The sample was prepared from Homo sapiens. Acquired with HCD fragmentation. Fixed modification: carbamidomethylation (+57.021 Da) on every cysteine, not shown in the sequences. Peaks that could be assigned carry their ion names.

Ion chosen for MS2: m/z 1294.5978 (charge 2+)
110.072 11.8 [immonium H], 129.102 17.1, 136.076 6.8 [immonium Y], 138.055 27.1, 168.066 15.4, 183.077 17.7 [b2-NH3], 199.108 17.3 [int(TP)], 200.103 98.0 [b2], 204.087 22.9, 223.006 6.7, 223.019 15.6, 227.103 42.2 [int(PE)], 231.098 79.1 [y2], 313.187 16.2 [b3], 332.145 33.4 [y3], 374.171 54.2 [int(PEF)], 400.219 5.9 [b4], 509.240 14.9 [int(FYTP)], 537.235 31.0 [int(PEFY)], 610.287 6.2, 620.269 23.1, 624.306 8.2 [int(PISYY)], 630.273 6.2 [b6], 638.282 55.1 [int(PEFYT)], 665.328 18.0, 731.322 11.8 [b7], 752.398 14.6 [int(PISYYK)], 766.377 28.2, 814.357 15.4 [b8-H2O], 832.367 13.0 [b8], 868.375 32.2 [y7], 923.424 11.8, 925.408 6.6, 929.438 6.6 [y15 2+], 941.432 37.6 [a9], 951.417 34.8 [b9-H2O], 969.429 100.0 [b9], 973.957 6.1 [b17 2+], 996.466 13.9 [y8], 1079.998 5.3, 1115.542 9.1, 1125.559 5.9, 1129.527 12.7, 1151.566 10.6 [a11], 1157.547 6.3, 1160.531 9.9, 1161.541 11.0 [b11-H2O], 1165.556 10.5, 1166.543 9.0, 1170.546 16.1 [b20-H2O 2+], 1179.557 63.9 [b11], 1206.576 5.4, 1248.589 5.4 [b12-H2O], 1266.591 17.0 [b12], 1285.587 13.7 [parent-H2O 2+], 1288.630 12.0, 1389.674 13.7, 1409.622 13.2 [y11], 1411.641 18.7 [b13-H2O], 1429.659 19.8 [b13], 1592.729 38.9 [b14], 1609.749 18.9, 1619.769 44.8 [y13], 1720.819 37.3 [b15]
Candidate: AQISDDTTHPISYYKPEFYTPD 0.99
Modifications: none; Elemental formula: C118H166N26O40; Monoisotopic mass: 2587.1755 Da; Mass error: +2.2 ppm; Bond coverage: 15 of 21; Protein's organism: Homo sapiens; Order taken from the database: A1-Q2, P10-I11, P16-E17, F18-Y19, P21-D22